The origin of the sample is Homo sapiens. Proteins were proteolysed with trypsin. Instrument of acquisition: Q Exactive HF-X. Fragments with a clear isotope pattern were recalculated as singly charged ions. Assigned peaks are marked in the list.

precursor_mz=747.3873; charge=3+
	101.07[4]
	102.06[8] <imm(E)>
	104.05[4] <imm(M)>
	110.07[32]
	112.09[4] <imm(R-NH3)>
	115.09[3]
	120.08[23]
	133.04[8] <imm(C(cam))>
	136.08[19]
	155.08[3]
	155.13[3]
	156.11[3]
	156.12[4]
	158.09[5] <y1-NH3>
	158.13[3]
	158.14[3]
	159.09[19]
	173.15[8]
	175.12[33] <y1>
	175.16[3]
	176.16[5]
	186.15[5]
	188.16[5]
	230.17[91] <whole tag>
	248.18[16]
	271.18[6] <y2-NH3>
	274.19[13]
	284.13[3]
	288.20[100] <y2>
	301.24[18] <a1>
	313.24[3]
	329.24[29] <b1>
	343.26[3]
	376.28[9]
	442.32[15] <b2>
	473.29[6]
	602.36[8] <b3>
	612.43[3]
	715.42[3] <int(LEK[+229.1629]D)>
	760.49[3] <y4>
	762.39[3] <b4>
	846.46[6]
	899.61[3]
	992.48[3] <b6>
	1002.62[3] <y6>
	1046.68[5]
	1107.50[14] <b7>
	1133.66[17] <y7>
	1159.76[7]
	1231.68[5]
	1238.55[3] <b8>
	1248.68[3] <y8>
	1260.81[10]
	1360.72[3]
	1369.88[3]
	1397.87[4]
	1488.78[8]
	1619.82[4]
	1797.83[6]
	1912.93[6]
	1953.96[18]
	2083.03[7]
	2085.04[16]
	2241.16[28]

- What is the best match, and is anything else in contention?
  [+229.1629]-VIC[+57.0215]C[+57.0215]TEDMLEK[+229.1629]DLR (prob. 99%)

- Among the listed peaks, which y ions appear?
  y1, y2, y4, y6, y7 and y8.